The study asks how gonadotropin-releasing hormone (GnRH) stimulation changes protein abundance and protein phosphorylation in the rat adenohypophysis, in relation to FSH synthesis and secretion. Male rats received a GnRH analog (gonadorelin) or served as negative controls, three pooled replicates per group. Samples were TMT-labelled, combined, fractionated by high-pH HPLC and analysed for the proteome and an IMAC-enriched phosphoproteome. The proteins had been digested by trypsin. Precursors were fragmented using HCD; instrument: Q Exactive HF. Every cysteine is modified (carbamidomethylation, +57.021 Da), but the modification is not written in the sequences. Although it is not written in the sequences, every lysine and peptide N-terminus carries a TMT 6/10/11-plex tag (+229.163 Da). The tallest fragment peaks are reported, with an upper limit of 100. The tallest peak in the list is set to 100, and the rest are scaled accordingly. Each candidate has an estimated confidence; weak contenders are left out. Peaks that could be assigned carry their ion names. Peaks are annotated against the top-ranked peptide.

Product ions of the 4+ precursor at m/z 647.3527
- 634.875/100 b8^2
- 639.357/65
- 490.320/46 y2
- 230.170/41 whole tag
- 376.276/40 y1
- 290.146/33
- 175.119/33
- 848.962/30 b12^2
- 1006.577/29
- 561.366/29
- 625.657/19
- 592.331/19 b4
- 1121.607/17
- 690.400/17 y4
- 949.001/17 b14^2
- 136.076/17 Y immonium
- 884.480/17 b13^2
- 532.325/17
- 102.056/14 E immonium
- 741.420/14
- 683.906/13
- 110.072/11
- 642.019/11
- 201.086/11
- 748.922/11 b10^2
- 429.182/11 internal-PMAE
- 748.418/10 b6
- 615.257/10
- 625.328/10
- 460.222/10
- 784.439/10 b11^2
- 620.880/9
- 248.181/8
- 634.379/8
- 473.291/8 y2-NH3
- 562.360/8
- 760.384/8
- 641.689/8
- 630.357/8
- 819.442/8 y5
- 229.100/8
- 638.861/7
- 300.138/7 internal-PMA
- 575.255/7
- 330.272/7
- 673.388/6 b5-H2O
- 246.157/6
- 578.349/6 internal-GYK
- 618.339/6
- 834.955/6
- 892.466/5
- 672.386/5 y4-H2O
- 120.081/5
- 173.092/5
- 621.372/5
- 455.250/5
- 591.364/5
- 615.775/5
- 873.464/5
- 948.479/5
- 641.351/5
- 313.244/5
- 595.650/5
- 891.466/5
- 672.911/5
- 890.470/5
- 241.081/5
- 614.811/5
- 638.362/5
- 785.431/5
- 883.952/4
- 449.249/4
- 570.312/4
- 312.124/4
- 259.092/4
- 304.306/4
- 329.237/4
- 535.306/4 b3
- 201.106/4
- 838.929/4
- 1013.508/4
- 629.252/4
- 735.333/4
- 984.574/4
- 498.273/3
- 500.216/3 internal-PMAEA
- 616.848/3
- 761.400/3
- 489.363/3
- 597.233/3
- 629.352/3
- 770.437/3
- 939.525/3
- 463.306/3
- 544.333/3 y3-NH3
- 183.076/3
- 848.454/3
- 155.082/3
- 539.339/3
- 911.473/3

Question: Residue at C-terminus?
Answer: Lysine, i.e. K.

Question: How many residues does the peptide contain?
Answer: 18 residues.

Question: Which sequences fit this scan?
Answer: YAAGVGYKPMAEAEEANK (confident, 99%)

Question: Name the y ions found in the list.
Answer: y1, y2, y4 and y5.

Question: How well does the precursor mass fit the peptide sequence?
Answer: Theoretical m/z 647.3515; mass error +1.9 ppm.

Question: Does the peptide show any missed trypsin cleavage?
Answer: No, none.

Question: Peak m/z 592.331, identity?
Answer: m/z 592.331, ion b4, the first 4 residues (YAAG), charge 1+.